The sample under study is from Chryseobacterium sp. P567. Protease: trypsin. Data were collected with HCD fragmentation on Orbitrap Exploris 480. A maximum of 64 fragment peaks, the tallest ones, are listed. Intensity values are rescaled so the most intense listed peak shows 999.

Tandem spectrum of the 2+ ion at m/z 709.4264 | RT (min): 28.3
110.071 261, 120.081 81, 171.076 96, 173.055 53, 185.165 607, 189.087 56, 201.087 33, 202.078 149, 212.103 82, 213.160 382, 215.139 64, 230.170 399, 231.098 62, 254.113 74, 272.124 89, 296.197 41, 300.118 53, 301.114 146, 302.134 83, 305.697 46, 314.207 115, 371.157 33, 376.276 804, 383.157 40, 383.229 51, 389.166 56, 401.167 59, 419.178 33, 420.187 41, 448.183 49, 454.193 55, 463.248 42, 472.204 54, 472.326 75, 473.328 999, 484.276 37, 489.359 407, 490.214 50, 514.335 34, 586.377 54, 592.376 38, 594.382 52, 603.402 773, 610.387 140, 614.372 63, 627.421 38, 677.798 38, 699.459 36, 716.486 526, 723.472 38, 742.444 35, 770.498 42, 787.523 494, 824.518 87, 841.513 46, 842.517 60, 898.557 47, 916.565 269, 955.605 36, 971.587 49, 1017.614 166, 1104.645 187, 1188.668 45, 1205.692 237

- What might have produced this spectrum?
  VITSTEALNLK[+229.1629]
Confidence: firm, 99%

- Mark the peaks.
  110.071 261 n/a, 120.081 81 n/a, 171.076 96 int. TS-H2O, 173.055 53 n/a, 185.165 607 a2, 189.087 56 int. TS, 201.087 33 int. EA, 202.078 149 n/a, 212.103 82 n/a, 213.160 382 b2, 215.139 64 int. IT, 230.170 399 intact tag, 231.098 62 int. TE, 254.113 74 n/a, 272.124 89 n/a, 296.197 41 b3-H2O, 300.118 53 n/a, 301.114 146 n/a, 302.134 83 int. TEA, 305.697 46 n/a, 314.207 115 b3, 371.157 33 n/a, 376.276 804 y1, 383.157 40 n/a, 383.229 51 b4-H2O, 389.166 56 int. STEA, 401.167 59 n/a, 419.178 33 int. TSTE, 420.187 41 n/a, 448.183 49 n/a, 454.193 55 n/a, 463.248 42 n/a, 472.204 54 n/a, 472.326 75 n/a, 473.328 999 n/a, 484.276 37 b5-H2O, 489.359 407 y2, 490.214 50 n/a, 514.335 34 n/a, 586.377 54 y3-NH3, 592.376 38 n/a, 594.382 52 n/a, 603.402 773 y3, 610.387 140 n/a, 614.372 63 n/a, 627.421 38 n/a, 677.798 38 n/a, 699.459 36 y4-NH3, 716.486 526 y4, 723.472 38 n/a, 742.444 35 n/a, 770.498 42 y5-NH3, 787.523 494 y5, 824.518 87 n/a, 841.513 46 n/a, 842.517 60 n/a, 898.557 47 y6-H2O, 916.565 269 y6, 955.605 36 n/a, 971.587 49 n/a, 1017.614 166 y7, 1104.645 187 y8, 1188.668 45 y9-NH3, 1205.692 237 y9

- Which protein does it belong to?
  Dihydrolipoyl dehydrogenase (AOB46_13485, A0A0N0IVS8, Chryseobacterium indologenes), residues 161 to 171 (shared; other genes: 2).

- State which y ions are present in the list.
  y1, y2, y3, y4, y5, y6, y7, y8 and y9.

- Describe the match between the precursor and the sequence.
  Against the calculated m/z of 709.4268, the error is -0.6 ppm.